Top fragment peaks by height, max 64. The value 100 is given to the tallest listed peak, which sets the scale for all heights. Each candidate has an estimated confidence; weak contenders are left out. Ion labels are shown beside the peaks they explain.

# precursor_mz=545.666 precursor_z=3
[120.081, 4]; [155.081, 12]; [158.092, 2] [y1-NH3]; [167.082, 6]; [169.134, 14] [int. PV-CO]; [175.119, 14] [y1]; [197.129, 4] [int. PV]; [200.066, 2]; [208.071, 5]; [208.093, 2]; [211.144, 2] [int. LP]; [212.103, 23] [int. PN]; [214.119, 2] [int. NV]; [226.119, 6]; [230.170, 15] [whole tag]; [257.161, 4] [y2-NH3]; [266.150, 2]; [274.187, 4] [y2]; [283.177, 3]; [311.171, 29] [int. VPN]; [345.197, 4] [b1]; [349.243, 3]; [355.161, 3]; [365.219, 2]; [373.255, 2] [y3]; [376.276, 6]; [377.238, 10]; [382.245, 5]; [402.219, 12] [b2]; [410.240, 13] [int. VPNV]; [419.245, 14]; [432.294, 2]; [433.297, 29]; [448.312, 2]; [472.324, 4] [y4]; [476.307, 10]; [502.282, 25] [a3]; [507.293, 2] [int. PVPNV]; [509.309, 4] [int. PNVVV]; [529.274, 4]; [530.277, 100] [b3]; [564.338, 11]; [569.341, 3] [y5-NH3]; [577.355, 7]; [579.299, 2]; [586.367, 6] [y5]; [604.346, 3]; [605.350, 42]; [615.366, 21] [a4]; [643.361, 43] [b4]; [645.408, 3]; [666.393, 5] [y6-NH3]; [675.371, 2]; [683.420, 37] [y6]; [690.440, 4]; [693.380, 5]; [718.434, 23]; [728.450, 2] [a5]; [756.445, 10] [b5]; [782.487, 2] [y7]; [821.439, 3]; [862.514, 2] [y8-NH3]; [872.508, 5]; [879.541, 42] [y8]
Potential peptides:
1) (tmt)-DGQILPVPNVVVR, very high
PTMs: a TMT 6/10/11-plex tag on the N-terminus; Molecular formula: C71[13C]4H128N19[15N]O20; Matched intensity: 65%; Bonds covered: 12 of 12; Observed mass: 1633.976 Da; Residues whose order the peaks leave open: none

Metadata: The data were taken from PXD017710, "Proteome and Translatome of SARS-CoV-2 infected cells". The material is from Homo sapiens. Recorded for this sample: run type: fraction series; material: cells; fraction: 5. Protease: trypsin. Run on Q Exactive HF, fragmented with HCD.